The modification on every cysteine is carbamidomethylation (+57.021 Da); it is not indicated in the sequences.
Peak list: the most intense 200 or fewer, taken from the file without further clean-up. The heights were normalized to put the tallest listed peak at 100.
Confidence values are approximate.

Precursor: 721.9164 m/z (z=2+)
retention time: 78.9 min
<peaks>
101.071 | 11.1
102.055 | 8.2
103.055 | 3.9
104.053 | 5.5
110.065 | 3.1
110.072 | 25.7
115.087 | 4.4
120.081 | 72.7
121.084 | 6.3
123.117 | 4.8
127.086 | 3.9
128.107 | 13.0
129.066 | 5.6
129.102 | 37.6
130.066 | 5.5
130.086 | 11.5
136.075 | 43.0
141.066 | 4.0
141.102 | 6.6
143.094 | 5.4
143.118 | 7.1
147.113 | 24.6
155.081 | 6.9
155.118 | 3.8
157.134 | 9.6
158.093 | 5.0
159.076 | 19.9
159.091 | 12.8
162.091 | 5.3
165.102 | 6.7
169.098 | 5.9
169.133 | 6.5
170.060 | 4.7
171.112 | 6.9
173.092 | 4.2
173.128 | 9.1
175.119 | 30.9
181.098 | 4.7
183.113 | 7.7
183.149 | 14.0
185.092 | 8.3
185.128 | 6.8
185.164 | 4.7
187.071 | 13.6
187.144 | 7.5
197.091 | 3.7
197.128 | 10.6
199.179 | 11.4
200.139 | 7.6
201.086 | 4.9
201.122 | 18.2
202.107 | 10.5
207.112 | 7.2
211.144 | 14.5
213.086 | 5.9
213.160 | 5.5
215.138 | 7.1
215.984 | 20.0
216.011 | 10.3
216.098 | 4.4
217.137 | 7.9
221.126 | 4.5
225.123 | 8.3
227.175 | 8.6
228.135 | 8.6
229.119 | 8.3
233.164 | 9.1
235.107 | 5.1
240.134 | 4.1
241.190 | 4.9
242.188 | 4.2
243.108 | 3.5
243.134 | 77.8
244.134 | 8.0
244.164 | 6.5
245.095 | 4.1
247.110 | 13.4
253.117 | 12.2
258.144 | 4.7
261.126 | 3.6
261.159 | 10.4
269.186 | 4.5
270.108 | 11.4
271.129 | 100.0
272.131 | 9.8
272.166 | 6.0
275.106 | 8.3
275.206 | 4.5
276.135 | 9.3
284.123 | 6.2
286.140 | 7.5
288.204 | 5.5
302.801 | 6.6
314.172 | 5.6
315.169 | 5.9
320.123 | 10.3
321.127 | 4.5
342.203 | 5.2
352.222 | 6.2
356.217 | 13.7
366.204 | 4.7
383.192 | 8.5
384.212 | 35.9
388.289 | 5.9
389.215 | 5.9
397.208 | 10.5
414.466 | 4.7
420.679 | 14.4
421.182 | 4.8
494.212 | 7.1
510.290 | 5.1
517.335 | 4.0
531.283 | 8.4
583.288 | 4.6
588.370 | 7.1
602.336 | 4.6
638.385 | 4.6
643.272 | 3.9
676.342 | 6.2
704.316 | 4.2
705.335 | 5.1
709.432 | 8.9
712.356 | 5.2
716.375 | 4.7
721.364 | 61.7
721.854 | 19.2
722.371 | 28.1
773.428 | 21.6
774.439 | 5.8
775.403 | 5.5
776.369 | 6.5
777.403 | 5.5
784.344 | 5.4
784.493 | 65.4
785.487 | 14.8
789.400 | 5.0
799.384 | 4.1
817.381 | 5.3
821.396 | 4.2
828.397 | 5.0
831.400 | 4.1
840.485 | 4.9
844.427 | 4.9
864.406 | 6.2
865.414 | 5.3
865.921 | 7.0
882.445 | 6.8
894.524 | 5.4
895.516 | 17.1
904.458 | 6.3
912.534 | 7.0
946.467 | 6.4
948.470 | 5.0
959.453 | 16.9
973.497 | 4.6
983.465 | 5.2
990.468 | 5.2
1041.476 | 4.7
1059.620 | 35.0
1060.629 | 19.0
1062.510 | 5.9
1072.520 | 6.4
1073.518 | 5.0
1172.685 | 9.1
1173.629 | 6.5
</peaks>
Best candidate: [Acetyl]-DLLFQPVAELKK - 70%
Peak identities: 147.113 y(1), 275.206 y(2), 388.289 y(3), 517.335 y(4), 588.370 y(5), 784.493 y(7), 1059.620 y(9), 271.129 b(2), 384.212 b(3), 531.283 b(4), 129.102 y(1)-H2O, 130.086 y(1)-NH3, 895.516 y(8)-NH3, 253.117 b(2)-H2O, 366.204 b(3)-H2O, 243.134 a(2), 356.217 a(3), 314.172 int(AEL), 389.215 int(LFQ), 397.208 int(PVAE), 510.290 int(PVAEL), 638.385 int(PVAELK), 101.071 immonium Q, 102.055 immonium E, 120.081 immonium F, 121.084 immonium F M+1, 244.134 a(2) M+1, 272.131 b(2) M+1, 1060.629 y(9) M+1

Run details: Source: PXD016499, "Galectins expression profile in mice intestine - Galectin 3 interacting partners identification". Species of origin: Mus musculus. Recorded for this sample: strain: C57BL/6; material: jejunum enterocytes. Digestion: trypsin. The technique used to fragment the peptides was HCD.